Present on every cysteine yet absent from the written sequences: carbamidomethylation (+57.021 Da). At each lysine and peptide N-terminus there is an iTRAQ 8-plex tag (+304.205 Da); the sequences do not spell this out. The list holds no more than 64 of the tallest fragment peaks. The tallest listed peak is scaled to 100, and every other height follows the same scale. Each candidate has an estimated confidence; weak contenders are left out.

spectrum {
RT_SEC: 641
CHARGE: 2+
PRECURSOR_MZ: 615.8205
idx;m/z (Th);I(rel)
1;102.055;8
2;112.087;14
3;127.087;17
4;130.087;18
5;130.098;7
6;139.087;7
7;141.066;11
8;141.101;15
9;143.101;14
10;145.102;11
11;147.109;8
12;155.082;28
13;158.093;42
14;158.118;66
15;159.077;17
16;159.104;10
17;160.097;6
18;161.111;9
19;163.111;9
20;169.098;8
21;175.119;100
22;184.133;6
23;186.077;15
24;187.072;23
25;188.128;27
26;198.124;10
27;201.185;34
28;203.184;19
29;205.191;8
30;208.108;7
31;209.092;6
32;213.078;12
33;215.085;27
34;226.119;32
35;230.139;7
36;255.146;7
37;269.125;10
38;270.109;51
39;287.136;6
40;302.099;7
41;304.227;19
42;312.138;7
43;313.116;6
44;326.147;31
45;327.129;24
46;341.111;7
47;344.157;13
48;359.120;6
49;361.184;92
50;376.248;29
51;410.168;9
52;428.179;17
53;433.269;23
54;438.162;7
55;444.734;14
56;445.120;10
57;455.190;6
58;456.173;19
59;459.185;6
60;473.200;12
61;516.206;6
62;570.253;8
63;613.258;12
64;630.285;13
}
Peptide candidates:
#1 AGPAPGDGER (99%)
Molecular formula: C44[13C]7H83N16[15N]O18; Calculated monoisotopic mass: 1229.6307 Da; Matched intensity: 44%; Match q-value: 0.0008; Order not fixed by the main ion series: P3-A4, P5-D7, G8-E9
Peak assignments: imm(E) at 102.06 | imm(R-NH3) at 112.09 | y1-NH3 at 158.09 | y1 at 175.12 | GPA internal at 226.12 | PGD internal at 270.11 | y2-NH3 at 287.14 | DGE internal at 302.10 | PGDG internal at 327.13 | y3-NH3 at 344.16 | GDGE internal at 359.12 | y3 at 361.18 | b1 at 376.25 | b2 at 433.27 | PGDGE internal at 456.17 | y4-NH3 at 459.19 | y5-NH3 at 516.21 | y6-NH3 at 613.26 | y6 at 630.29

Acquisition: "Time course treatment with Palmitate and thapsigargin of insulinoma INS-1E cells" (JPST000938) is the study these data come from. Organism: Rattus rattus. The sample: material: INS-1E insulinoma cells; strain: INS-1E. Digestion: trypsin. These are HCD spectra acquired on LTQ Orbitrap Velos.